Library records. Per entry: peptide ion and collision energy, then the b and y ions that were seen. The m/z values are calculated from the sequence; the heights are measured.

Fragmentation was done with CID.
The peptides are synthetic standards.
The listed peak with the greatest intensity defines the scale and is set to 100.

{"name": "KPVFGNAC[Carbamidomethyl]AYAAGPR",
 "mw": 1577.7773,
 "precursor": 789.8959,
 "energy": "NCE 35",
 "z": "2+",
 "moz": [226.155,272.172,325.223,329.193,357.700,400.230,471.267,472.292,473.234,529.313,625.803,627.788,634.331,643.356,677.322,702.840,705.368,714.393,725.848,865.398,874.424,936.436,945.461,1050.479,1107.500,1108.524,1179.562,1250.599,1254.568,1307.620,1353.637,1404.673,1450.690],
 "abundance": [3,2,6,10,1,8,14,18,5,9,3,10,14,11,4,4,17,13,70,41,6,28,3,27,72,32,6,8,100,4,29,3,19],
 "annotation": ["b2","y2","b3","y3","b7 2+","y4","y5","b4","b9 2+","b5","b12 2+","y12 2+","y6","b6","y13 2+","b14 2+","y7","b7","y14 2+","y8","b8","y9","b9","y10","y11","b10","b11","b12","y12","b13","y13","b14","y14"]}

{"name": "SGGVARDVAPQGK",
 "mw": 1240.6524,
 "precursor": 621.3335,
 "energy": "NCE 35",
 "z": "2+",
 "moz": [204.134,301.151,332.193,429.246,471.262,500.283,528.289,548.281,549.307,577.817,599.351,643.316,714.378,742.384,813.421,870.479,910.474,941.516,1038.533,1095.554],
 "abundance": [7,3,3,50,2,13,4,3,3,3,17,19,7,20,100,2,4,3,21,7],
 "annotation": ["y2","b4","y3","y4","y9 2+","y5","b6","b12 2+","y11 2+","y12 2+","y6","b7","y7","b8","b9","y8","b10","y9","b11","b12"]}

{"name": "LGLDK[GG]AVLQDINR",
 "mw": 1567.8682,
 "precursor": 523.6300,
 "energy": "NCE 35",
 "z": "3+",
 "moz": [171.113,175.119,201.627,259.140,284.197,289.162,323.169,356.703,379.711,399.224,402.246,406.237,429.246,462.779,464.764,517.273,584.322,585.833,641.362,643.347,645.331,697.886,699.889,712.399,728.399,758.416,811.467,857.484,924.551,928.521],
 "abundance": [5,2,1,1,6,14,18,3,58,15,32,33,9,47,6,67,35,20,23,19,100,12,37,22,33,43,64,3,14,1],
 "annotation": ["b2","y1","y3 2+","y4 2+","b3","y2","y5 2+","b6 2+","y6 2+","b4","y3","b7 2+","y7 2+","b8 2+","y8 2+","y4","b10 2+","y9 2+","b5","y10 2+","y5","b12 2+","y11 2+","b6","y12 2+","y6","b7","y7","b8","y8"]}

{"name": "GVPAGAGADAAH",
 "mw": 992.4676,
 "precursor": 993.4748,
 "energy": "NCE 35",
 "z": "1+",
 "moz": [413.178,453.246,541.237,581.304,612.274,669.295,696.331,740.332,767.368,837.385,838.405],
 "abundance": [1,3,5,2,1,13,4,2,9,100,33],
 "annotation": ["y4","b6","y6","b8","y7","y8","b9","y9","b10","y10","b11"]}

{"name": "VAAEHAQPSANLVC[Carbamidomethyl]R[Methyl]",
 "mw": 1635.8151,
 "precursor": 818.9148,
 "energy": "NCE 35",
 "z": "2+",
 "moz": [349.165,417.219,448.234,465.745,481.738,508.251,538.760,561.318,579.289,595.302,633.822,675.361,698.344,707.347,724.851,733.862,746.398,769.381,804.400,833.430,930.483,962.469,1058.541,1129.578,1189.596,1266.637,1288.664,1448.695],
 "abundance": [2,1,3,2,1,11,1,3,20,2,20,4,6,48,2,9,2,4,2,4,100,1,26,25,2,4,2,1],
 "annotation": ["y2","y7 2+","y3","y8 2+","b10 2+","b5","b11 2+","y4","b6","b12 2+","y11 2+","y5","y12 2+","b7","b14 2+","y13 2+","y6","y14 2+","b8","y7","y8","b10","y9","y10","b12","y11","b13","b14"]}